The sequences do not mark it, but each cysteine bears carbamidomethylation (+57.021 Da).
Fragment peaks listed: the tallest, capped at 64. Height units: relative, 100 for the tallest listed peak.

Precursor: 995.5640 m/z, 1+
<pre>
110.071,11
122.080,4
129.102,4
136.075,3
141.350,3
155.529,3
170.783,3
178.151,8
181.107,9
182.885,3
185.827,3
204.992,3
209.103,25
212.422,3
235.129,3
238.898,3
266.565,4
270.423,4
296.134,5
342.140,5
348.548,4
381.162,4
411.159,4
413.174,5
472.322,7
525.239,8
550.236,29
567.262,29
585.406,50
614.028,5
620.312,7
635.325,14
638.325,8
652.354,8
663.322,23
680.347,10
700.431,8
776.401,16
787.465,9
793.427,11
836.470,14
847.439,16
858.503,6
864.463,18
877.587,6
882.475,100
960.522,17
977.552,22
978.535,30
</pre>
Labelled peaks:
110.07: imm. H
181.11: a2+
209.10: b2+
296.13: b3+
411.16: b4+
550.24: b5-NH3+
567.26: b5+
585.41: y5+
652.35: a6+
663.32: b6-NH3+
680.35: b6+
700.43: y6+
776.40: b7-NH3+
787.47: y7+
793.43: b7+
836.47: a8+
847.44: b8-NH3+
858.50: y8+
864.46: b8+
977.55: prec-H2O+
978.54: prec-NH3+
Likeliest peptide: HASDRIIAL
Confidence: confident
Modifications: none | Calculated monoisotopic mass: 994.5560 Da | Precursor mass error: +0.7 ppm | Matched intensity: 60% | Bonds covered: 8 of 8 | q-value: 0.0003 | From protein: Transketolase (TKT, P29401) | Protein positions: 330-338 | Observed mass: 994.557 Da

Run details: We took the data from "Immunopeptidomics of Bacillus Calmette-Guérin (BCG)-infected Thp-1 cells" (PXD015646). Sample details: organism: Homo sapiens infected with Mycobacterium bovis BCG; strain: THP-1; material: macrophage-like cells (PMA-differentiated); treatment: infection with BCG-GFP; extract: HLA class I-bound peptides (W6/32 immunoprecipitation); fraction: pooled odd HPLC fractions. Undigested sample; no protease applied. Which instrument? Orbitrap Fusion Lumos.